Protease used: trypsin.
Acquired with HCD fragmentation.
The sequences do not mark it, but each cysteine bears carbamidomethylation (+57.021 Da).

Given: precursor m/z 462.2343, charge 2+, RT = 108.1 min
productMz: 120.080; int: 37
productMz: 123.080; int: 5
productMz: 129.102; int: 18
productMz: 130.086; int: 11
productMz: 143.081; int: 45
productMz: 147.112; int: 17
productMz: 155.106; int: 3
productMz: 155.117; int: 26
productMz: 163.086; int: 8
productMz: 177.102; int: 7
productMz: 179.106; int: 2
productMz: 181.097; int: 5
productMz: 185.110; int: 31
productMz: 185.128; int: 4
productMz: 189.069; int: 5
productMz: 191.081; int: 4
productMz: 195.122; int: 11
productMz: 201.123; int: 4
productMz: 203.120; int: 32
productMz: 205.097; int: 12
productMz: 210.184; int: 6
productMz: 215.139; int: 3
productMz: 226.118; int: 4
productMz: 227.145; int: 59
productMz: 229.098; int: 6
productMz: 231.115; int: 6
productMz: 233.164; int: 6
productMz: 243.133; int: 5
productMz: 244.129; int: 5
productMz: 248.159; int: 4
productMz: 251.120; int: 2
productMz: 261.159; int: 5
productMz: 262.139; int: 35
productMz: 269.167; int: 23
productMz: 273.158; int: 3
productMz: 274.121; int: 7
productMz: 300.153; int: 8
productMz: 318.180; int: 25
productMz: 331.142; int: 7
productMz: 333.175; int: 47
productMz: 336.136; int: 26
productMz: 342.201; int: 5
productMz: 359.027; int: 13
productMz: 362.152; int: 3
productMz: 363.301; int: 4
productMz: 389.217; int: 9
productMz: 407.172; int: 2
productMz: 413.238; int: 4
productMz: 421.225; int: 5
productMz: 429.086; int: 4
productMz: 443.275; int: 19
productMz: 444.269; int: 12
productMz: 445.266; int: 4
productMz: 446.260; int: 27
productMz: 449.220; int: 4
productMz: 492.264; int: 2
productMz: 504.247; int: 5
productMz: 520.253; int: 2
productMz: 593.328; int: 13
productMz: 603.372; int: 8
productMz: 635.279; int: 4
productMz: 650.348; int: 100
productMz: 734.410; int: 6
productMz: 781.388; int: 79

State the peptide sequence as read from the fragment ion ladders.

The precursor ion (m/z 462.2343, charge 2+) has a neutral mass of 922.454 Da.

y series from the C-terminal end, starting value H2O + H+ (19.018):
y1 147.112: +128.094 = K
y2 262.139: +115.027 = D
y3 333.175: +71.036 = A
y4 446.260: +113.085 = L/I
y5 593.328: +147.068 = F
y6 650.348: +57.020 = G
y7 781.388: +131.040 = M
Delta mass, final y ion to intact peptide (MH+): 142.07 = perhaps A + A

b-ion series, N-terminus onward, starting at 1.007 (a proton):
b? 143.081: +142.074 = perhaps A + A
b? 274.121: +131.040 = M
b? 331.142: +57.021 = G

These steps get as far as (142.074 Da)MGFLADK, leaving the gaps open. L = Leu or Ile.

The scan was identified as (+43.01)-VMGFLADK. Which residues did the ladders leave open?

142.074 = (+43.01)-V (calculated 142.074)
Total: 922.458 Da calculated, 922.454 Da from the precursor.

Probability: 99%
What each peak is: y1 at 147.112; y2 at 262.139; y3 at 333.175; y4 at 446.260; y5 at 593.328; y6 at 650.348; y7 at 781.388; b1 at 143.081; b2 at 274.121; b3 at 331.142; y1-H2O at 129.102; y1-NH3 at 130.086; y2-H2O at 244.129; int GF-CO at 177.102; int LA at 185.128; int MG at 189.069; int GF at 205.097; int FL-CO at 233.164; int FL at 261.159; int LAD at 300.153; int GFL at 318.180; int MGF at 336.136; int GFLA at 389.217; int MGFL at 449.220; immonium F at 120.080